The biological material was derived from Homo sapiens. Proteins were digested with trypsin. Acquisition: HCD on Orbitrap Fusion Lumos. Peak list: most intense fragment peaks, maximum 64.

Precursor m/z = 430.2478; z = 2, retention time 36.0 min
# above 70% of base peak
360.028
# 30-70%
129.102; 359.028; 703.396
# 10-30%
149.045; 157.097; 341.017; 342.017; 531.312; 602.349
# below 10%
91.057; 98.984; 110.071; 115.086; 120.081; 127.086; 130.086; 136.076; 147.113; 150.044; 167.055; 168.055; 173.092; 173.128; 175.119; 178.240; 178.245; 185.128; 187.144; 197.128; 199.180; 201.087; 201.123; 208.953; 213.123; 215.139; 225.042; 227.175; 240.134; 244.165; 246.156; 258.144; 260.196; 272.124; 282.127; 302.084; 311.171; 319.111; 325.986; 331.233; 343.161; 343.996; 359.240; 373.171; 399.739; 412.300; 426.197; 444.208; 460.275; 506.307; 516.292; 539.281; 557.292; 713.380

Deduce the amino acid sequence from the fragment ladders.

The uncharged mass of the precursor at m/z 430.2478 (2+) is 858.481 Da.

y ions read from the C-terminal end; the starting point is water plus a proton (19.018):
y1 147.113: +128.095 = K
y2 260.196: +113.083 = L/I
y3 331.233: +71.037 = A
y4 460.275: +129.042 = E
y5 531.312: +71.037 = A
y6 602.349: +71.037 = A
y7 703.396: +101.047 = T
Subtract the last y ion from the whole peptide (MH+): 156.09 = perhaps R, or G + V (order unknown)

b series, reading in from the N-terminus, initial value a proton (1.007):
b? 157.097: +156.090 = perhaps R, or G + V (order unknown)
b? 258.144: +101.047 = T
b? 713.380: +455.236 = residues not identified by this step
From the last b ion up to MH+ less water: 128.10 = K

Reading, N- to C-terminus: [156.090]TAAEALK (unresolved stretches are given as masses). L stands for leucine or isoleucine, which have the same mass.

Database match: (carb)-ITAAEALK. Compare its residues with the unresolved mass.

(carb)-I accounts for the 156.090 gap (calc. 156.090).
Total: 858.481 Da calculated, 858.481 Da from the precursor.

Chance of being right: 85%
Peak labels: 129.102 a1, 130.086 y1-NH3, 147.113 y1, 157.097 b1, 240.134 b2-H2O, 258.144 b2, 260.196 y2, 272.124 int AAE, 311.171 b3-H2O, 331.233 y3, 343.161 int AAEA, 373.171 int TAAE, 460.275 y4, 531.312 y5, 602.349 y6, 703.396 y7, 713.380 b7